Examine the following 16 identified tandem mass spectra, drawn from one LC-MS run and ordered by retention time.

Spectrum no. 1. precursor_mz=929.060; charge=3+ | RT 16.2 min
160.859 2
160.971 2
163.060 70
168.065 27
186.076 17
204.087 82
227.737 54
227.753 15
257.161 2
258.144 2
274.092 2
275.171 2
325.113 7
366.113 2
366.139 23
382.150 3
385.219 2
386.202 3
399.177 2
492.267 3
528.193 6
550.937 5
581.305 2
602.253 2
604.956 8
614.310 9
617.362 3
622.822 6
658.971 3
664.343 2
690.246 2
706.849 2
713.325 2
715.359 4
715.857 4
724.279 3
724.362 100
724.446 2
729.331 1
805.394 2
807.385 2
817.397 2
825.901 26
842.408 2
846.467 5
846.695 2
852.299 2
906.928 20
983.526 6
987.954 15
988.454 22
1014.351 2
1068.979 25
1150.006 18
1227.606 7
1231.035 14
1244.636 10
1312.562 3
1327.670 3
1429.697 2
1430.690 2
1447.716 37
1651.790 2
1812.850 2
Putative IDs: {"FN[+1540.5285]HTQTIQQK": "90%"}
Residues the ladder does not order: F1-N2, T4-Q5, Q9-K10
Peaks accounted for: 724.36 -> Y1++; 204.09 -> HexNAc oxonium; 1447.72 -> Y1+; 168.07 -> HexNAc-2H2O oxonium; 825.90 -> Y2++; 1068.98 -> Y5++; 366.14 -> HexHexNAc oxonium; 988.45 -> Y4++ isotope; 906.93 -> Y3++; 186.08 -> HexNAc-H2O oxonium; 987.95 -> Y4++; 1244.64 -> Y0+; 604.96 -> Y3+++; 528.19 -> Hex2HexNAc oxonium; 622.82 -> Y0++; 983.53 -> y8+; 846.47 -> y7+; 550.94 -> Y2+++; 658.97 -> Y4+++; 492.27 -> y8++; 617.36 -> y5+; 382.15 -> b3-NH3+; 386.20 -> y3-NH3+; 385.22 -> y3-H2O+; 1812.85 -> Y3+; 275.17 -> y2+; 258.14 -> y2-NH3+; 842.41 -> b7+; 257.16 -> y2-H2O+; 399.18 -> b3+; 729.33 -> b6+

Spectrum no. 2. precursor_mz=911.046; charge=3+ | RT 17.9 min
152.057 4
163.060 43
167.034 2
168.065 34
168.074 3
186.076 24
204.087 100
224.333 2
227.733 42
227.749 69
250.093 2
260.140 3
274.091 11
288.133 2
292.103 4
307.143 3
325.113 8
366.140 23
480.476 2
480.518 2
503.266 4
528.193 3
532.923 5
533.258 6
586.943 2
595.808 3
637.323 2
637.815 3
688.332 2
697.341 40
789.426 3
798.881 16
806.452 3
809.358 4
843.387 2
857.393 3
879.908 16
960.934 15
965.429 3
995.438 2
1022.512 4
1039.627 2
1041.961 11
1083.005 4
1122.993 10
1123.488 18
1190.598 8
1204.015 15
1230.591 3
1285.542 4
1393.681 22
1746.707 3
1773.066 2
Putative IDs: {"TWNGTKPVC[+57.0215]K with an N-glycan of about 1541 Da, composition not settled": "90%"}
Peaks accounted for: 204.09 -> HexNAc oxonium; 697.34 -> Y1++; 168.07 -> HexNAc-2H2O oxonium; 186.08 -> HexNAc-H2O oxonium; 366.14 -> HexHexNAc oxonium; 1393.68 -> Y1+; 798.88 -> Y2++; 879.91 -> Y3++; 960.93 -> Y4++; 1041.96 -> Y5++; 1190.60 -> Y0+; 533.26 -> Y2+++ isotope; 532.92 -> Y2+++; 503.27 -> y4+; 789.43 -> y7+; 260.14 -> a2+; 595.81 -> Y0++; 307.14 -> y2+; 528.19 -> Hex2HexNAc oxonium; 288.13 -> b2+; 586.94 -> Y3+++; 688.33 -> b6+

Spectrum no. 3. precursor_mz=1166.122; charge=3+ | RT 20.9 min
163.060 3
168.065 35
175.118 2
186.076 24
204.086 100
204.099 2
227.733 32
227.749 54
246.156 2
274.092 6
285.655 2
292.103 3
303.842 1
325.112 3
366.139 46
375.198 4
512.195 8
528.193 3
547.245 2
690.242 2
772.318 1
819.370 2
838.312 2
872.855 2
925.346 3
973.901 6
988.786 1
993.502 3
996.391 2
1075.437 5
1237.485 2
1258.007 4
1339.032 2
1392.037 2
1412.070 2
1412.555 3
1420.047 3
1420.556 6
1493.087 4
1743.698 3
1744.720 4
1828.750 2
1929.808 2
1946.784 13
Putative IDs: {"LTSC[+57.0215]ATNASMC[+57.0215]GDEAR with an N-glycan of about 1753 Da, composition not settled": "90%"}
Peaks accounted for: 204.09 -> HexNAc oxonium; 366.14 -> HexHexNAc oxonium; 168.07 -> HexNAc-2H2O oxonium; 186.08 -> HexNAc-H2O oxonium; 1946.78 -> Y1+; 512.20 -> HexHexNAcFuc oxonium; 973.90 -> Y1++; 1075.44 -> Y2++; 375.20 -> y3+; 528.19 -> Hex2HexNAc oxonium; 925.35 -> y8+; 1743.70 -> Y0+; 690.24 -> y6-NH3+; 819.37 -> b8+; 175.12 -> y1+; 996.39 -> y9+; 838.31 -> y7+; 547.25 -> y5+; 246.16 -> y2+

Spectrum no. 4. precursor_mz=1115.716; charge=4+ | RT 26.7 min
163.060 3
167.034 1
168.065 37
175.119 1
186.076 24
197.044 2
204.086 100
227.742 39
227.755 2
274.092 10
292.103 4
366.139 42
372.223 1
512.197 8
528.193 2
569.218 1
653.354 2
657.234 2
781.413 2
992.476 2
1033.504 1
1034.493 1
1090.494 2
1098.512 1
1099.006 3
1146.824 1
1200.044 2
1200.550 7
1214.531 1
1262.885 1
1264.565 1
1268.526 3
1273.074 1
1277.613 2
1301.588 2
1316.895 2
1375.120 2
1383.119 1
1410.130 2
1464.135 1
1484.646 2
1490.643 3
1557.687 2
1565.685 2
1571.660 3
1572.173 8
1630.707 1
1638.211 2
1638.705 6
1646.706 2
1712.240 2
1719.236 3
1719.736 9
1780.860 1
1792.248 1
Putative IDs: {"SQTN[+2262.8143]LTNC[+57.0215]PFHDQPHLMR picked at isotope +1": "90%"}
Residues the ladder does not order: S1-C8, P9-F10, H11-D12, P14-M17
Peaks accounted for: 204.09 -> HexNAc oxonium; 366.14 -> HexHexNAc oxonium; 168.07 -> HexNAc-2H2O oxonium; 186.08 -> HexNAc-H2O oxonium; 274.09 -> NeuAc-H2O oxonium; 512.20 -> HexHexNAcFuc oxonium; 1200.55 -> Y1++ isotope; 292.10 -> NeuAc oxonium; 1099.01 -> Y0++ isotope; 781.41 -> y6+; 1200.04 -> Y1++; 1277.61 -> y10+; 1301.59 -> Y2++; 528.19 -> Hex2HexNAc oxonium; 653.35 -> y5+; 657.23 -> HexHexNAcNeuAc oxonium; 1273.07 -> Y1+Fuc++; 1098.51 -> Y0++; 175.12 -> y1+; 1033.50 -> y8+

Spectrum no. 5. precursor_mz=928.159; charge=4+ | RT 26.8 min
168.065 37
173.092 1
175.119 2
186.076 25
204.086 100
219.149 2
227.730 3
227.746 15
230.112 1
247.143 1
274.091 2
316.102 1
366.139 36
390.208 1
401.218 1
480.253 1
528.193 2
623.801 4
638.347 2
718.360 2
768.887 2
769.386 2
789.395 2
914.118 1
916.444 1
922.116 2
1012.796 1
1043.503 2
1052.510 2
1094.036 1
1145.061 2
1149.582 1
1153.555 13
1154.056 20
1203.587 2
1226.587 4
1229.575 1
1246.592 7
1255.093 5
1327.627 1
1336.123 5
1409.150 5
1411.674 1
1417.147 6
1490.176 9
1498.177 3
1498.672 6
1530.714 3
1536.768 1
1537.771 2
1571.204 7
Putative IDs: {"VFTAQTQPHEEQLN[+1606.5867]GTFR": "90%"}
Residues the ladder does not order: V1-F2, T3-Q7, P8-N14, G15-F17
Peaks accounted for: 204.09 -> HexNAc oxonium; 168.07 -> HexNAc-2H2O oxonium; 366.14 -> HexHexNAc oxonium; 186.08 -> HexNAc-H2O oxonium; 1154.06 -> Y1++ isotope; 1153.56 -> Y1++; 1417.15 -> Y4++; 1498.67 -> Y5++ isotope; 1336.12 -> Y3++; 1255.09 -> Y2++; 1226.59 -> Y1+Fuc++; 1498.18 -> Y5++; 528.19 -> Hex2HexNAc oxonium; 175.12 -> y1+; 219.15 -> a2+; 769.39 -> Y1+++; 1327.63 -> y11+; 401.22 -> b4-H2O+; 173.09 -> int(TA); 230.11 -> int(QT); 247.14 -> b2+; 480.25 -> y4+

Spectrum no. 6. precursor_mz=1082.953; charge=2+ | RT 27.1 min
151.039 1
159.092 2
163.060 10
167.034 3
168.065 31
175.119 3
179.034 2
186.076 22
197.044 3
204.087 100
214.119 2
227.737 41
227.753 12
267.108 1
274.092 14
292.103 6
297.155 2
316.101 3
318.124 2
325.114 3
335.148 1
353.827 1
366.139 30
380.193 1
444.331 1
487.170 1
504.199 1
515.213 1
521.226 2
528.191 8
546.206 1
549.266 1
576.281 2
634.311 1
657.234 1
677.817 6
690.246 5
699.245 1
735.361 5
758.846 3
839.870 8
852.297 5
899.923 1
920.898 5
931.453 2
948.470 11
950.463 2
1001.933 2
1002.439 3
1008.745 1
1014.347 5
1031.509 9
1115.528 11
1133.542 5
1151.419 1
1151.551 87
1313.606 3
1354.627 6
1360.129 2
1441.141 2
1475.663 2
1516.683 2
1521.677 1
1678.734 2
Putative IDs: {"NVTLWC[+57.0215]R, glycosylated (about 1216 Da of glycan, composition uncertain)": "90%"}
Peaks accounted for: 204.09 -> HexNAc oxonium; 1151.55 -> Y1+; 168.07 -> HexNAc-2H2O oxonium; 366.14 -> HexHexNAc oxonium; 186.08 -> HexNAc-H2O oxonium; 948.47 -> Y0+; 528.19 -> Hex2HexNAc oxonium; 839.87 -> Y4++; 677.82 -> Y2++; 1354.63 -> Y2+; 735.36 -> y5+; 920.90 -> Y5++; 758.85 -> Y3++; 175.12 -> y1+; 576.28 -> Y1++; 1516.68 -> Y3+; 1678.73 -> Y4+; 521.23 -> y3+; 159.09 -> imm. W; 297.16 -> b3-H2O+; 318.12 -> y2-NH3+; 214.12 -> b2+; 504.20 -> y3-NH3+; 335.15 -> y2+; 634.31 -> y4+

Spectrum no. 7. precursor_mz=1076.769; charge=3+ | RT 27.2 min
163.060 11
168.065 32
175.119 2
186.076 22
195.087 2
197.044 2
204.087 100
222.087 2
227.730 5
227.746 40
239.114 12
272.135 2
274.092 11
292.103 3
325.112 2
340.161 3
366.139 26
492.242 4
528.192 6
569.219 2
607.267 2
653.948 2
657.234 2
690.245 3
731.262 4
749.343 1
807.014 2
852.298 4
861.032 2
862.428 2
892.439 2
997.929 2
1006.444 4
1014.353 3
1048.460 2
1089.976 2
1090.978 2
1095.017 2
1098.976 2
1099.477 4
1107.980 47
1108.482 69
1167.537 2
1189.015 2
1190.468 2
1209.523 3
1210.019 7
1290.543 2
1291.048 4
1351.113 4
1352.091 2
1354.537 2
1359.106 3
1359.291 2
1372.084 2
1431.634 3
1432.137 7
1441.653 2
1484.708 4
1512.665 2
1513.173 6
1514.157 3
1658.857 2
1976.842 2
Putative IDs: {"THTC[+57.0215]AC[+57.0215]PTNFYLAADNR with an N-glycan of about 1216 Da, composition not settled": "90%"}
Peaks accounted for: 204.09 -> HexNAc oxonium; 1108.48 -> Y1++ isotope; 1107.98 -> Y1++; 168.07 -> HexNAc-2H2O oxonium; 366.14 -> HexHexNAc oxonium; 186.08 -> HexNAc-H2O oxonium; 239.11 -> b2+; 1210.02 -> Y2++ isotope; 528.19 -> Hex2HexNAc oxonium; 1006.44 -> Y0++; 1291.05 -> Y3++ isotope; 731.26 -> b6+; 340.16 -> b3+; 1209.52 -> Y2++; 175.12 -> y1+; 1441.65 -> y12+; 1290.54 -> Y3++; 1167.54 -> y10-NH3+; 272.14 -> y2-NH3+; 1190.47 -> b10+

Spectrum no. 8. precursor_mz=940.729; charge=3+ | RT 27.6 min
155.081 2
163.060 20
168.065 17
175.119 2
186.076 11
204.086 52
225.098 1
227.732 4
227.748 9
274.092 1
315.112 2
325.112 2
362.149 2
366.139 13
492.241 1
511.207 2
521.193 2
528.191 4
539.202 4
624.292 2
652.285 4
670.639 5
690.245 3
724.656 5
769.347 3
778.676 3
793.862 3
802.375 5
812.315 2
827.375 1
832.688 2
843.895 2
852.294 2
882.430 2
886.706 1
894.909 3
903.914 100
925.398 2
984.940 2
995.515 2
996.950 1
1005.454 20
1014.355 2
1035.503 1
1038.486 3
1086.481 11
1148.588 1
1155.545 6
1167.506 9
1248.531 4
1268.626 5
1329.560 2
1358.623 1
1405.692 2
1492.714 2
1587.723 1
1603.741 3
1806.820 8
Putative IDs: {"GPC[+57.0215]SHLC[+57.0215]LINYN[+1216.4229]R": "90%"}
Residues the ladder does not order: G1-P2, S4-H5, N10-N12
Peaks accounted for: 903.91 -> Y1++; 204.09 -> HexNAc oxonium; 1005.45 -> Y2++; 168.07 -> HexNAc-2H2O oxonium; 366.14 -> HexHexNAc oxonium; 1086.48 -> Y3++; 186.08 -> HexNAc-H2O oxonium; 1167.51 -> Y4++; 1806.82 -> Y1+; 802.38 -> Y0++; 724.66 -> Y3+++; 670.64 -> Y2+++; 528.19 -> Hex2HexNAc oxonium; 652.29 -> b6+; 1248.53 -> Y5++; 539.20 -> b5+; 1603.74 -> Y0+; 1038.49 -> b9+; 778.68 -> Y4+++; 624.29 -> a6+; 511.21 -> a5+; 925.40 -> b8+; 175.12 -> y1+; 832.69 -> Y5+++; 315.11 -> b3+; 521.19 -> b5-H2O+; 155.08 -> b2+; 812.32 -> b7+; 225.10 -> int(SH)

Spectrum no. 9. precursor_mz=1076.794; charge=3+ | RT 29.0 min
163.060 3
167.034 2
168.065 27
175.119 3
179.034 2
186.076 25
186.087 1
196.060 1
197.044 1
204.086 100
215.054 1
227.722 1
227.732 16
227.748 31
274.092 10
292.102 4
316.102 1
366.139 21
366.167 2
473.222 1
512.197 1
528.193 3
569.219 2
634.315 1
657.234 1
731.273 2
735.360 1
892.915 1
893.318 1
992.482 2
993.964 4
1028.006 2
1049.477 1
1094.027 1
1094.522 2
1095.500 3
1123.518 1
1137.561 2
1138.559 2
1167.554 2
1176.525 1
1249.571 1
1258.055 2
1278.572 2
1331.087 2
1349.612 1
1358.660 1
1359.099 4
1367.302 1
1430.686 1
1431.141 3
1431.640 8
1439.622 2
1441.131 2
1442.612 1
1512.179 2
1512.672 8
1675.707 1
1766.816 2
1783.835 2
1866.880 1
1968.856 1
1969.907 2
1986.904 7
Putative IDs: {"EETLLYDNATSSVADR carrying about 1445 Da of N-glycan of unsettled composition": "90%"}
Peaks accounted for: 204.09 -> HexNAc oxonium; 168.07 -> HexNAc-2H2O oxonium; 186.08 -> HexNAc-H2O oxonium; 366.14 -> HexHexNAc oxonium; 1986.90 -> Y1+; 993.96 -> Y1++; 1095.50 -> Y2++; 175.12 -> y1+; 528.19 -> Hex2HexNAc oxonium; 1783.84 -> Y0+; 1176.53 -> Y3++; 512.20 -> HexHexNAcFuc oxonium; 634.32 -> y6+; 1049.48 -> b9+; 735.36 -> y7+; 473.22 -> b4+; 186.09 -> int(NA)

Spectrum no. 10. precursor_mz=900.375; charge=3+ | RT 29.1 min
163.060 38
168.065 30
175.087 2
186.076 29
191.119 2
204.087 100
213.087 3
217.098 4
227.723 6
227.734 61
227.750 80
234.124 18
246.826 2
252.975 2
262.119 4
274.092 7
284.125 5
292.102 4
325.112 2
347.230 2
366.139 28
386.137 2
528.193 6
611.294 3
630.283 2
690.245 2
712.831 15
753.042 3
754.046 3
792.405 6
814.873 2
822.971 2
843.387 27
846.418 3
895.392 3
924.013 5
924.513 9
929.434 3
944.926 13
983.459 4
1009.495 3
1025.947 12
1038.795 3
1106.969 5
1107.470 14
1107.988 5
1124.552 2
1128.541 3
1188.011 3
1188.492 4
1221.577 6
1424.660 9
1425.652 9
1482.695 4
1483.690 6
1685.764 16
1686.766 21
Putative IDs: {"NFPDAFENNSVTK carrying about 1216 Da of N-glycan of unsettled composition": "90%"}
Peaks accounted for: 204.09 -> HexNAc oxonium; 168.07 -> HexNAc-2H2O oxonium; 186.08 -> HexNAc-H2O oxonium; 366.14 -> HexHexNAc oxonium; 843.39 -> Y1++; 1686.77 -> Y1+ isotope; 234.12 -> a2+; 1685.76 -> Y1+; 944.93 -> Y2++; 1025.95 -> Y3++; 1221.58 -> y11+; 528.19 -> Hex2HexNAc oxonium; 1483.69 -> Y0+ isotope; 284.13 -> int(PDA); 1106.97 -> Y4++; 262.12 -> b2+; 1482.70 -> Y0+; 611.29 -> y11++; 1009.50 -> y9+; 213.09 -> int(PD); 1188.01 -> Y5++; 347.23 -> y3+; 630.28 -> Y2+++

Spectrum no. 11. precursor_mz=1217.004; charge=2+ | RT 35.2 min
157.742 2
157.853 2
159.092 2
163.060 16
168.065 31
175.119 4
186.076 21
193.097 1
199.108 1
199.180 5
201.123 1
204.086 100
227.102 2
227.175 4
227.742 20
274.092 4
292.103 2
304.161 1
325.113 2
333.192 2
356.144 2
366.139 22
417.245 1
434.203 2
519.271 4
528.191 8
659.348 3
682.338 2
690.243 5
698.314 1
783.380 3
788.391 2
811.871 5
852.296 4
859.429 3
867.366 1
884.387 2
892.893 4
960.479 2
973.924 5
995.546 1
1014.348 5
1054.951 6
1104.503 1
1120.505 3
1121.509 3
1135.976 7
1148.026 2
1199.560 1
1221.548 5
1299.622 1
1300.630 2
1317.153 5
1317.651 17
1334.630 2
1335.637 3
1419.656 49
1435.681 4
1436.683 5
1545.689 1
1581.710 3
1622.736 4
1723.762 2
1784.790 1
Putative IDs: {"GYNVTYWWK plus an N-glycan near 1216 Da; its composition is open": "90%"}
Peaks accounted for: 204.09 -> HexNAc oxonium; 1419.66 -> Y1+; 168.07 -> HexNAc-2H2O oxonium; 366.14 -> HexHexNAc oxonium; 186.08 -> HexNAc-H2O oxonium; 528.19 -> Hex2HexNAc oxonium; 1054.95 -> Y5++; 811.87 -> Y2++; 973.92 -> Y4++; 1622.74 -> Y2+; 892.89 -> Y3++; 519.27 -> y3+; 783.38 -> y5+; 333.19 -> y2+; 159.09 -> imm. W; 682.34 -> y4+; 884.39 -> b7+; 434.20 -> b4+; 867.37 -> b7-NH3+; 193.10 -> a2+; 1784.79 -> Y3+; 698.31 -> b6+; 201.12 -> int(VT)

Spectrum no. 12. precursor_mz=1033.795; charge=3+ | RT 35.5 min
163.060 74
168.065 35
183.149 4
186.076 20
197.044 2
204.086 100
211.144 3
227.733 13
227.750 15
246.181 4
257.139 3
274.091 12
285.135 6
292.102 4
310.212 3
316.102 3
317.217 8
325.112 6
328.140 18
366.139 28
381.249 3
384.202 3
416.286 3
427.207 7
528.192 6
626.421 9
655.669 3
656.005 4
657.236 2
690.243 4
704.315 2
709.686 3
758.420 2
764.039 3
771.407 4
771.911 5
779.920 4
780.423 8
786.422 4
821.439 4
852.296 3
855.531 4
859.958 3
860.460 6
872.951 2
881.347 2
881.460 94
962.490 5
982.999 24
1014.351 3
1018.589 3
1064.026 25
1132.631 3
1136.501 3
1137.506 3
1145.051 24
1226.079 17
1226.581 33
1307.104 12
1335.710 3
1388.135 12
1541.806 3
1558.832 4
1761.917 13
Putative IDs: {"FHVNYTQPLVAVK, glycosylated (about 1582 Da of glycan, composition uncertain), taking the precursor as the M+2 isotope peak": "90%"}
Peaks accounted for: 204.09 -> HexNAc oxonium; 168.07 -> HexNAc-2H2O oxonium; 366.14 -> HexHexNAc oxonium; 186.08 -> HexNAc-H2O oxonium; 626.42 -> y6+; 317.22 -> y3+; 528.19 -> Hex2HexNAc oxonium; 285.14 -> b2+; 860.46 -> Y1++ isotope; 246.18 -> y2+; 855.53 -> y8+; 416.29 -> y4+; 381.25 -> int(PLVA); 1018.59 -> y9+; 859.96 -> Y1++; 1132.63 -> y10+; 310.21 -> int(PLV); 257.14 -> a2+; 384.20 -> b3+; 758.42 -> Y0++

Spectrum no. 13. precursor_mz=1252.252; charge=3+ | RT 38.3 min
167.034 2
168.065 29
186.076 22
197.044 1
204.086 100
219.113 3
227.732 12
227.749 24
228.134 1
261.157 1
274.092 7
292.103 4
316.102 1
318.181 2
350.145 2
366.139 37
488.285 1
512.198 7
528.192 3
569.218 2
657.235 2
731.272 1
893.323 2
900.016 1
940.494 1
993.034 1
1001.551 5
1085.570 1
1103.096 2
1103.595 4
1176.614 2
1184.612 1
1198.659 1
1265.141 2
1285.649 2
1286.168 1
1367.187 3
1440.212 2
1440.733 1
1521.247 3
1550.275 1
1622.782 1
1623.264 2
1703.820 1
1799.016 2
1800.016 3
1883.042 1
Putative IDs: {"FAVLANNNLQILNINK with an N-glycan of about 1956 Da, composition not settled": "90%"}
Peaks accounted for: 204.09 -> HexNAc oxonium; 366.14 -> HexHexNAc oxonium; 168.07 -> HexNAc-2H2O oxonium; 186.08 -> HexNAc-H2O oxonium; 512.20 -> HexHexNAcFuc oxonium; 1001.55 -> Y1++; 1103.60 -> Y2++ isotope; 219.11 -> b2+; 528.19 -> Hex2HexNAc oxonium; 1800.02 -> Y0+ isotope; 318.18 -> b3+; 1103.10 -> Y2++; 1265.14 -> Y4++; 1799.02 -> Y0+; 228.13 -> int(NL); 261.16 -> y2+; 1198.66 -> b11+; 900.02 -> Y0++; 1085.57 -> b10+; 488.29 -> y4+; 940.49 -> b9-NH3+

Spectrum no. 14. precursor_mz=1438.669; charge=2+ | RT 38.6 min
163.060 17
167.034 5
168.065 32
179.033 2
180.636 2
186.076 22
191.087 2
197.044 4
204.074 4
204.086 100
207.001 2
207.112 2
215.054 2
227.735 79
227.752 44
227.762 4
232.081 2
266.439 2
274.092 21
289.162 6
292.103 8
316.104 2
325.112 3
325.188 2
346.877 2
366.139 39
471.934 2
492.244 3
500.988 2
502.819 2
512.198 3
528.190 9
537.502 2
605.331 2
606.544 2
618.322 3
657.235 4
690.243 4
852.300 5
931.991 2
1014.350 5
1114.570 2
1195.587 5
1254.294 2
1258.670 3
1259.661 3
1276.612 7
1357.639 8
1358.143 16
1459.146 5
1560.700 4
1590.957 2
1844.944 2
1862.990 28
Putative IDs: {"LAYSGIPLNLTLDNR plus an N-glycan near 1216 Da; its composition is open": "90%"}
Peaks accounted for: 204.09 -> HexNAc oxonium; 366.14 -> HexHexNAc oxonium; 168.07 -> HexNAc-2H2O oxonium; 1862.99 -> Y1+; 186.08 -> HexNAc-H2O oxonium; 528.19 -> Hex2HexNAc oxonium; 1276.61 -> Y5++; 289.16 -> y2+; 1195.59 -> Y4++; 618.32 -> y5+; 492.24 -> b5+; 931.99 -> Y1++; 325.19 -> int(PLN); 605.33 -> b6+; 1114.57 -> Y3++

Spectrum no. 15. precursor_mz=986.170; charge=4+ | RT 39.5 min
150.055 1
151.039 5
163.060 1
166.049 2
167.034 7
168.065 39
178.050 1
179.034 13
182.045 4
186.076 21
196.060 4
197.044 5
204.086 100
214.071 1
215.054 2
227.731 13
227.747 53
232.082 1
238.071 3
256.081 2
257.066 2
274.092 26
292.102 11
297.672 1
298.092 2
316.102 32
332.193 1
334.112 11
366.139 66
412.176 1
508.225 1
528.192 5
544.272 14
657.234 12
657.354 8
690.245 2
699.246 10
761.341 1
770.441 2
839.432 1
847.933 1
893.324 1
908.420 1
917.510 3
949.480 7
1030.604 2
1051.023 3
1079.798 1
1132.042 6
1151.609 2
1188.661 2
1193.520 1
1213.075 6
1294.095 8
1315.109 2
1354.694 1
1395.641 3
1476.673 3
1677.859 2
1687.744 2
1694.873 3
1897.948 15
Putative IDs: {"YTGN[+2245.7990]ASALFILPDQGK picked at isotope +1": "90%"}
Residues the ladder does not order: Y1-A5, S6-L8, P12-D13, Q14-K16
Peaks accounted for: 204.09 -> HexNAc oxonium; 366.14 -> HexHexNAc oxonium; 168.07 -> HexNAc-2H2O oxonium; 274.09 -> NeuAc-H2O oxonium; 186.08 -> HexNAc-H2O oxonium; 1897.95 -> Y1+; 544.27 -> y5+; 657.23 -> HexHexNAcNeuAc oxonium; 292.10 -> NeuAc oxonium; 657.35 -> y6+; 1294.10 -> Y5++; 949.48 -> Y1++; 1213.08 -> Y4++; 1132.04 -> Y3++; 528.19 -> Hex2HexNAc oxonium; 917.51 -> y8+; 1051.02 -> Y2++; 1694.87 -> Y0+; 1188.66 -> y11+; 770.44 -> y7+; 1151.61 -> b11+; 908.42 -> b9-NH3+; 761.34 -> b8-NH3+; 847.93 -> Y0++; 332.19 -> y3+

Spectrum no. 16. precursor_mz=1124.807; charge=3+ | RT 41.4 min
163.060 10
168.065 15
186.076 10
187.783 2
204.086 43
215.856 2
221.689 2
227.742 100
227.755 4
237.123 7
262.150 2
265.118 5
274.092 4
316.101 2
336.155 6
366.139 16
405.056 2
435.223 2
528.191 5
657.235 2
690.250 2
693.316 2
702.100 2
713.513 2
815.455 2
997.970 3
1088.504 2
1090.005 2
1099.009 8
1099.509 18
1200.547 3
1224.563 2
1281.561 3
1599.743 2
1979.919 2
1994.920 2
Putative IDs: {"TYAVYDLFDTAMIN[+1378.4757]NSR": "90%"}
Residues the ladder does not order: T1-Y2, Y5-D9, T10-N15, S16-R17
Peaks accounted for: 204.09 -> HexNAc oxonium; 1099.51 -> Y1++ isotope; 366.14 -> HexHexNAc oxonium; 168.07 -> HexNAc-2H2O oxonium; 186.08 -> HexNAc-H2O oxonium; 1099.01 -> Y1++; 237.12 -> a2+; 336.16 -> b3+; 265.12 -> b2+; 528.19 -> Hex2HexNAc oxonium; 1281.56 -> Y3++; 1200.55 -> Y2++; 435.22 -> b4+; 1088.50 -> b9+; 262.15 -> y2+

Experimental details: Digestion protease: trypsin. The spectra were recorded with HCD fragmentation.